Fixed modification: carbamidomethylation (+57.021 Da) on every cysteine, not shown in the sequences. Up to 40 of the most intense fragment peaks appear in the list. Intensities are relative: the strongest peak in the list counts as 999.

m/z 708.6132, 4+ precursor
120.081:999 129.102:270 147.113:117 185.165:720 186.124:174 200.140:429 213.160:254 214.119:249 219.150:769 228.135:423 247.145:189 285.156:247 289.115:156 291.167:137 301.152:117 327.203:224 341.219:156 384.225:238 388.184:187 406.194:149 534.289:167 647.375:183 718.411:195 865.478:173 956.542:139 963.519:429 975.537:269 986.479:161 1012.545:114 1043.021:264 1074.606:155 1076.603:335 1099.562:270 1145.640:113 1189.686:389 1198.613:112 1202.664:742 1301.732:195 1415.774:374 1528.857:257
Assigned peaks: 120.081 (Imm-F), 219.150 (a_2), 129.102 (y_1-18), 1099.562 (y_19^2), 1043.021 (y_18^2), 327.203 (int(NVI)), 718.411 (y_7), 247.145 (b_2), 388.184 (y_4-18), 647.375 (y_6), 865.478 (y_8), 534.289 (y_5), 986.479 (y_17^2), 289.115 (int(SSN)), 341.219 (int(ILN)), 406.194 (y_4), 291.167 (y_3), 301.152 (int(SNV)), 147.113 (y_1), 1012.545 (y_9), 1198.613 (y_11)
Call: FVSSNVILNCLEKEDAFFALKDGSK (prob. 99%)
Modifications: only the fixed ones; Formula: C127H199N31O40S; Bonds covered: 13 of 24; Order taken from the database: F1-V2, S3-V6, N9-E14, D15-A16, G23-S24

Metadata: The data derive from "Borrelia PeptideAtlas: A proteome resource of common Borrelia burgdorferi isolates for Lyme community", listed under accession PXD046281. Derived from Borreliella burgdorferi. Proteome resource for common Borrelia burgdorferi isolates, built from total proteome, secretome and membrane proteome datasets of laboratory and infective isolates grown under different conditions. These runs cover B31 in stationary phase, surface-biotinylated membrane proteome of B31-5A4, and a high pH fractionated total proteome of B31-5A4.